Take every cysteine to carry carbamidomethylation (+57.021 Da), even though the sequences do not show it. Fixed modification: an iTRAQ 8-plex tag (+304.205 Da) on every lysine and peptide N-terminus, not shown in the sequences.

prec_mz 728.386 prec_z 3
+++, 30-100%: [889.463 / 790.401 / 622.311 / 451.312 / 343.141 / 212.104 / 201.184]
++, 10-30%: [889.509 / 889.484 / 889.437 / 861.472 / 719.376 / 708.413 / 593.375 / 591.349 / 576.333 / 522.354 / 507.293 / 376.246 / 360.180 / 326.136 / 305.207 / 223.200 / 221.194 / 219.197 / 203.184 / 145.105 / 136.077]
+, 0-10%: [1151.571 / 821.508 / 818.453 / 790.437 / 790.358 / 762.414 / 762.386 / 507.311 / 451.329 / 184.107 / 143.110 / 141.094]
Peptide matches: {"AMDPAVPNMMIDAAK": 0.99}
Formula: C80[13C]14H159N23[15N]2O27S3
Calculated mass: 2182.1410 Da
Bond coverage: 10 of 14
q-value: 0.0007
From protein: Diaphanous related formin 1 (DIAPH1, A0ABI8AE15)
Precursor neutral mass: 2182.136 Da
Peak identities: y1 at 451.312; y2 at 522.354; y4 at 708.413; y5 at 821.508; b1 at 376.246; b2 at 507.293; b3 at 622.311; b4 at 719.376; b5 at 790.401; b6 at 889.484; a6 at 861.472; int(PNM) at 343.141

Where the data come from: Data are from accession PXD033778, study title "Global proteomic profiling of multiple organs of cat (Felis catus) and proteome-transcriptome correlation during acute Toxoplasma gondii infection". Sample: Felis catus. Sample conditions: time: 7 days post-infection. Protease: trypsin. The spectra were recorded on TripleTOF 5600.